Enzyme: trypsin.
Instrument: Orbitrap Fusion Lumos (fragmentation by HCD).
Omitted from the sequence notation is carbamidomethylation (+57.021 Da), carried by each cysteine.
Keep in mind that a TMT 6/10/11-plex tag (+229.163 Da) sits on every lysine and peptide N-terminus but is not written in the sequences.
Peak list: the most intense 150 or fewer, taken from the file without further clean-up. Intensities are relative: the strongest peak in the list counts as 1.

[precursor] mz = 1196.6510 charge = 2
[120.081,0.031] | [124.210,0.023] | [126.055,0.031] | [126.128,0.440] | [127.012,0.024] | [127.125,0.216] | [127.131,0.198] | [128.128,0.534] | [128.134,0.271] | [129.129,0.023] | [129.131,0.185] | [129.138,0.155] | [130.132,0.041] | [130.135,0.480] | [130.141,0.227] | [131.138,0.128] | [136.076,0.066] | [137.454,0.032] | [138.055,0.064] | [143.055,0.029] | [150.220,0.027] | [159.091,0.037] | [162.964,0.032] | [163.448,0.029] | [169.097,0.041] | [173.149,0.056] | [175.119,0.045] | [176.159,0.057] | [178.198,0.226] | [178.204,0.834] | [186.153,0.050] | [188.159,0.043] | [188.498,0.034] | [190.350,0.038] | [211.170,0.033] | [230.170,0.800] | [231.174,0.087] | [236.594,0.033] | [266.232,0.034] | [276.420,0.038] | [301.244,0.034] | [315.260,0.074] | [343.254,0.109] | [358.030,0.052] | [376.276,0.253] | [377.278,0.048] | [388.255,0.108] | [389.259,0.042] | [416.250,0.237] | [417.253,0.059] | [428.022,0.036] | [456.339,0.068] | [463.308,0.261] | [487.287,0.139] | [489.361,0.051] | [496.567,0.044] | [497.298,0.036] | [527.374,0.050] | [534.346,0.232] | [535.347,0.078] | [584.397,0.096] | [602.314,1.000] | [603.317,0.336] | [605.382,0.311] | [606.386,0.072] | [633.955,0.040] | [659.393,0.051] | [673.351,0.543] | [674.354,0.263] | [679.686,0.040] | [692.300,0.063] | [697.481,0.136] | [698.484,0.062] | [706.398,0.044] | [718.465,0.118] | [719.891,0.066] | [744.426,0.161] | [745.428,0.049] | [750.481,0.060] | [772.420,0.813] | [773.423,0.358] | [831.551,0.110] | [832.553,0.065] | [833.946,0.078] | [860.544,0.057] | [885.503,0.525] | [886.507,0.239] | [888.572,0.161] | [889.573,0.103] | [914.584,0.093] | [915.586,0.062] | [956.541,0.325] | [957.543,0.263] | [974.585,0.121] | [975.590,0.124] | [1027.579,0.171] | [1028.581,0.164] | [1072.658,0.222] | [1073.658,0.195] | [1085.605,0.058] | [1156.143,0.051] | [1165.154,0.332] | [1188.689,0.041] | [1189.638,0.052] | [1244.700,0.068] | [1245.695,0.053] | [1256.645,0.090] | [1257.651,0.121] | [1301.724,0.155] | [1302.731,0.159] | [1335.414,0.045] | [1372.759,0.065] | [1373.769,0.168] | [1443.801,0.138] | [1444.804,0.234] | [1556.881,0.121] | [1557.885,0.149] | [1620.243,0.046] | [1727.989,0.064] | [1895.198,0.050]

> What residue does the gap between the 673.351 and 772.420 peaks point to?
The gap comes to 99.069. The residue that fits is valine (V), residue mass 99.068.

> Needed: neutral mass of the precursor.
First m/z − 1.00728, then × 2: 2391.287 Da.

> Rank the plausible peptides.
WADAVIAAGGDGTM[Oxidation]LLAASK
Probability: 99%
Alternatives: nothing close

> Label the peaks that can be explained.
reporter ion (126.128); reporter ion (127.125); reporter ion (127.131); reporter ion (128.128); reporter ion (128.134); reporter ion (129.129); reporter ion (129.131); reporter ion (129.138); reporter ion (130.132); reporter ion (130.135); reporter ion (130.141); reporter ion (131.138); W immonium (159.091); cleaved tag (230.170); cleaved tag iso1 (231.174); y1 (376.276); y1 iso1 (377.278); a1 (388.255); a1 iso1 (389.259); b1 (416.250); b1 iso1 (417.253); y2 (463.308); b2 (487.287); y3 (534.346); y3 iso1 (535.347); b3 (602.314); b3 iso1 (603.317); y4 (605.382); y4 iso1 (606.386); b4 (673.351); b4 iso1 (674.354); y5 (718.465); a5 (744.426); a5 iso1 (745.428); b5 (772.420); b5 iso1 (773.423); y6 (831.551); y6 iso1 (832.553); b6 (885.503); b6 iso1 (886.507); y7-CH4SO (914.584); y7-CH4SO iso1 (915.586); b7 (956.541); b7 iso1 (957.543); b8 (1027.579); b8 iso1 (1028.581); y9-CH4SO (1072.658); y9-CH4SO iso1 (1073.658); y11-CH4SO (1244.700); y11-CH4SO iso1 (1245.695); b11 (1256.645); b11 iso1 (1257.651); y12-CH4SO (1301.724); y12-CH4SO iso1 (1302.731); y13-CH4SO (1372.759); y14-CH4SO (1443.801); y14-CH4SO iso1 (1444.804); y15-CH4SO (1556.881); y15-CH4SO iso1 (1557.885)